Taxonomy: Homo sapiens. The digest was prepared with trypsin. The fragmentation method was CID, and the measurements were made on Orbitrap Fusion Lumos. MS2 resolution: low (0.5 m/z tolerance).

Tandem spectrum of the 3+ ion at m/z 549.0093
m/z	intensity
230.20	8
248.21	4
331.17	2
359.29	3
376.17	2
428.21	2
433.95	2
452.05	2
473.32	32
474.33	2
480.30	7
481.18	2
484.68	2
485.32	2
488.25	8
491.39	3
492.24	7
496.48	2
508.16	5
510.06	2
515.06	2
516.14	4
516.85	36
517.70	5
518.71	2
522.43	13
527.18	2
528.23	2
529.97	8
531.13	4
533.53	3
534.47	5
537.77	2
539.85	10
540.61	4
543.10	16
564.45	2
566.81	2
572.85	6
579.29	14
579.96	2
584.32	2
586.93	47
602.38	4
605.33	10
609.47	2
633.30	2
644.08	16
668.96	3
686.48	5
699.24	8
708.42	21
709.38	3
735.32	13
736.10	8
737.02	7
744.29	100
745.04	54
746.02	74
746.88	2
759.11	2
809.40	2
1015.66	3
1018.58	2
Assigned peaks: y(1) +K[TMT6plex] (376.17), y(2) +P (473.32), y(3) +E (602.38), y(4)(2+) +K[TMT6plex] (480.30), y(5)(2+) +V (529.97), y(6)(2+) +V (579.29), y(7)(2+) +E (644.08), b(2) +[TMT6plex]-EE (488.25), b(4) +VV (686.48), b(5)(2+) +K[TMT6plex] (522.43), b(6)(2+) +E (586.93), y(3)-18 (584.32), a(1) (331.17), prec-18(3+) (543.10), y(2)+i (474.33)
What it could be:
1) [TMT6plex]-EEVVK[TMT6plex]EPK[TMT6plex] (almost certain, 99%)
Modifications: a TMT 6/10/11-plex tag on the N-terminus, a TMT 6/10/11-plex tag on K5 and a TMT 6/10/11-plex tag on K8
Chemical formula: C66[13C]12H132N13[15N]3O21
Calculated mass: 1644.0067 Da
Error: -0.4 ppm
Explained intensity: 28%
From protein: Cell cycle and apoptosis regulator protein 2 (CCAR2, Q8N163)
Location: 592-599
Order taken from the database: none